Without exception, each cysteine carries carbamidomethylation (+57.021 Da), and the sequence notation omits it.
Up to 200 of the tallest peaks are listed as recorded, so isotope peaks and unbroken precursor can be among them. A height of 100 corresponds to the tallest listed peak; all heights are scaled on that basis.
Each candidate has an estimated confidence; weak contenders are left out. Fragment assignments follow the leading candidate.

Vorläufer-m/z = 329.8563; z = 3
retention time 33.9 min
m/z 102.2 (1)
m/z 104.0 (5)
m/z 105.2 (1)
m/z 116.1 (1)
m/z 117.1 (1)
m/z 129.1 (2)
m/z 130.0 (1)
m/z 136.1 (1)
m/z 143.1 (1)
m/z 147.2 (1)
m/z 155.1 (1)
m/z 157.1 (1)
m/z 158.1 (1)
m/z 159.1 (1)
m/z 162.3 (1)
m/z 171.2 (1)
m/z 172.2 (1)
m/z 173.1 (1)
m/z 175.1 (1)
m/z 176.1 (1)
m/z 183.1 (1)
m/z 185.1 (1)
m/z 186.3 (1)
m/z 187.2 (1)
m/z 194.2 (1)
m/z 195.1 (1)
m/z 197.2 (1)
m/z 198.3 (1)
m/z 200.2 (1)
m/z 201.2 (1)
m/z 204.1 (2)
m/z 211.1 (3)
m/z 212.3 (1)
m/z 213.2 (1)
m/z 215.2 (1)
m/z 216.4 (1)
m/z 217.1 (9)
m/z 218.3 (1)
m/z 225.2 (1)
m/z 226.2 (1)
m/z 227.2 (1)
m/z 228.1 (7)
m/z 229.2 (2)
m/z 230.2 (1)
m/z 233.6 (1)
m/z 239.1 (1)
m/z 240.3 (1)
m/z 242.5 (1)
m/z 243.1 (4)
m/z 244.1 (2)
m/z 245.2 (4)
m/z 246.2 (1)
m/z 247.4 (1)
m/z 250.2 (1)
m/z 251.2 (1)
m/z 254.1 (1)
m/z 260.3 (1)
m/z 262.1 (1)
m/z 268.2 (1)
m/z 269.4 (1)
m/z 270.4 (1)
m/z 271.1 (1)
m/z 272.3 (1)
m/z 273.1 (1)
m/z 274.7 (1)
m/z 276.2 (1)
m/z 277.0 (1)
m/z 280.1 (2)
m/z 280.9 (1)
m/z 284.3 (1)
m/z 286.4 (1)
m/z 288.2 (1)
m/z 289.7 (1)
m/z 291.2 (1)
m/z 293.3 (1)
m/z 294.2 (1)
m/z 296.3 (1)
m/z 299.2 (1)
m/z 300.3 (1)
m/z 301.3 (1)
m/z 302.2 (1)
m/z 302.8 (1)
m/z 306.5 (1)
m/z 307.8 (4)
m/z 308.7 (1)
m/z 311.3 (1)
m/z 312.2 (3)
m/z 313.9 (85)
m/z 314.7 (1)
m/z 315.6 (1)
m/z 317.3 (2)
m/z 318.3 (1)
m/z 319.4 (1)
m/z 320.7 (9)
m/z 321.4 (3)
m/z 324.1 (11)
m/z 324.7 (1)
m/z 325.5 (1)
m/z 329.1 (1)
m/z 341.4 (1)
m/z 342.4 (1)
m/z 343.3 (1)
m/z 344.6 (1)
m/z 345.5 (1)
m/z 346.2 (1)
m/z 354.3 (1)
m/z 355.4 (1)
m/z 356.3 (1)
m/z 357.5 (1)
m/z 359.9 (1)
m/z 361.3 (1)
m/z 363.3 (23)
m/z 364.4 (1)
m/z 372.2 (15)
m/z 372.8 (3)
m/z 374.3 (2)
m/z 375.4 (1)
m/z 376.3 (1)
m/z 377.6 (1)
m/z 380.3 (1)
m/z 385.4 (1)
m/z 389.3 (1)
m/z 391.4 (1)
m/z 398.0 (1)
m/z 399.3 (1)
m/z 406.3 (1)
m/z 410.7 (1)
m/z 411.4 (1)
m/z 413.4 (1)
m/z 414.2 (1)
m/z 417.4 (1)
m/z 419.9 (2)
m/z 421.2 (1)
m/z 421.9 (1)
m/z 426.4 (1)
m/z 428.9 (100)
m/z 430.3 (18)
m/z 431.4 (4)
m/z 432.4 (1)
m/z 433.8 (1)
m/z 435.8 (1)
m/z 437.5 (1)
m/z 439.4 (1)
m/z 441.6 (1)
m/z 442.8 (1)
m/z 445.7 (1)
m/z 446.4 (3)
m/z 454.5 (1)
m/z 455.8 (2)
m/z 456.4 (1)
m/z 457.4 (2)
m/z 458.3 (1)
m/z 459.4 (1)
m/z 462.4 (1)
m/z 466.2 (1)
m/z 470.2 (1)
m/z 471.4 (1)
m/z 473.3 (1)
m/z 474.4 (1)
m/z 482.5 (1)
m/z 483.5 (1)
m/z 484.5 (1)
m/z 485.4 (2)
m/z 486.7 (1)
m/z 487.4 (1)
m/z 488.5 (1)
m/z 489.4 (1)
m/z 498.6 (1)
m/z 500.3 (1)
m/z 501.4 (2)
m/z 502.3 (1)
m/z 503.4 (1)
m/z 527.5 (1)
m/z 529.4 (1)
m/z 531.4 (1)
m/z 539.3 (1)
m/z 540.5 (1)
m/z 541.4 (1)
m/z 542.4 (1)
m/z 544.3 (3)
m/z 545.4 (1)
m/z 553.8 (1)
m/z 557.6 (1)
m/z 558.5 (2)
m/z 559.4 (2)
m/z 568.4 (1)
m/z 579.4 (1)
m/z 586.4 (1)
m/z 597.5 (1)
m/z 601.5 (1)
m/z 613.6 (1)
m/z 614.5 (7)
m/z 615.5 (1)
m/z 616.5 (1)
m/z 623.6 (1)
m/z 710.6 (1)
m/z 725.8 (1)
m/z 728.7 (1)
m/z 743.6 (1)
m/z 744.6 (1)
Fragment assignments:
614.5  y5
307.8  y5(2+)
428.9  y7(2+)
245.2  b2
363.3  y6-H2O(2+)
217.1  a2
372.2  y3 or y6(2+)
324.1  prec-H2O(3+)
615.5  y5 M+1
Hits:
1. MIEIEKPK - 99%
Formula: C44H78N10O13S
Error: +0.0 ppm
Share of listed intensity explained: 42%
Organism: Bacillus subtilis
Precursor neutral mass: 986.547 Da

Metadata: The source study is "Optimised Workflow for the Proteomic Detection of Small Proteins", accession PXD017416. The material is from Bacillus subtilis subsp. subtilis str. 168. Recorded for this sample: strain: 168 trp+; material: cells; extract: trypsin digest; method: LTQ Orbitrap Elite, CID. The protease here was trypsin. Method used for fragmentation: CID. Fragments were measured at unit resolution, so match them within 0.5 m/z.